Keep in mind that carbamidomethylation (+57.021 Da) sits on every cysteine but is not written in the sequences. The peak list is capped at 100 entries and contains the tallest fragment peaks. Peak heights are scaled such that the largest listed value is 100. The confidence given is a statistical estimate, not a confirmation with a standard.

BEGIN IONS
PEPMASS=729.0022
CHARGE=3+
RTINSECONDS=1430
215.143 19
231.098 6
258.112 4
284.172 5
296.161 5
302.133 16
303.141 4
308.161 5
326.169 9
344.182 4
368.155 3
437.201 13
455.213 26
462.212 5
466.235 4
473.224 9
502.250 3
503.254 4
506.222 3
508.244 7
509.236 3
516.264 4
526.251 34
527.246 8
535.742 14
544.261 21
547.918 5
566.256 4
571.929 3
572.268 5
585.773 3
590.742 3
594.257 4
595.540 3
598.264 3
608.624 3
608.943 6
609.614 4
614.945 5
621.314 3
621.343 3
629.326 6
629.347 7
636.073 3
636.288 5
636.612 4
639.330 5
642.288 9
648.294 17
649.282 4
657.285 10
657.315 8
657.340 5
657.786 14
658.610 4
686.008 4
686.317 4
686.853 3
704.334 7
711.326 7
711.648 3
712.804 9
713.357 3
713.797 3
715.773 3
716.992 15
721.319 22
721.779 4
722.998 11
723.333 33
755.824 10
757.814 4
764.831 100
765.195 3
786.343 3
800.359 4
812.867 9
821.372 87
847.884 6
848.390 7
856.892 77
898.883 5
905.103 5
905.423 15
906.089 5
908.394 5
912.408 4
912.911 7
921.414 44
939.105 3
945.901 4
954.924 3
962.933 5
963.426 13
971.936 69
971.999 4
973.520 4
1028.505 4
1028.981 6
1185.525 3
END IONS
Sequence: ELTEALSQQDFHEQNMHK (confidence 0.99)
Modified residues: none
Formula: C92H141N27O33S
Theoretical neutral mass: 2183.9906 Da
Precursor error: -2.7 ppm
Backbone bonds with an ion: 13 of 17
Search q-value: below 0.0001
Measured neutral mass: 2183.985 Da
Explained peaks: 215.14 is a2 | 231.10 is int TE | 284.17 is y2 | 302.13 is int TEA | 326.17 is b3-H2O | 344.18 is b3 | 455.21 is b4-H2O | 462.21 is y7++ | 473.22 is b4 | 516.26 is a5 | 526.25 is b5-H2O | 535.74 is y8++ | 544.26 is b5 | 629.35 is a6 | 639.33 is b6-H2O | 648.29 is y10-H2O++ | 657.29 is y10++ | 657.32 is y5 | 657.34 is b6 | 657.79 is y10++ M+1 | 712.80 is y11-NH3++ | 721.32 is y11++ | 723.00 is parent-H2O+++ | 723.33 is parent-NH3+++ | 755.82 is y12-H2O++ | 764.83 is y12++ | 786.34 is y6 | 812.87 is y13-NH3++ | 821.37 is y13++ | 847.88 is y14-H2O++ | 848.39 is y14-NH3++ | 856.89 is y14++ | 912.41 is y15-H2O++ | 912.91 is y15-NH3++ | 921.41 is y15++ | 962.93 is y16-H2O++ | 963.43 is y16-NH3++ | 971.94 is y16++ | 1185.53 is y9

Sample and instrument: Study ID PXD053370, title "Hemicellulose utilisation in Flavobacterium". Source organism: Flavobacterium sp. F52. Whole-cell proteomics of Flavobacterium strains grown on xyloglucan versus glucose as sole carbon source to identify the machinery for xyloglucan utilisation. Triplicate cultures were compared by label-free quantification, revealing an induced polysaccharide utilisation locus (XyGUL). Proteins were digested with trypsin. MS/MS acquired on Orbitrap Fusion.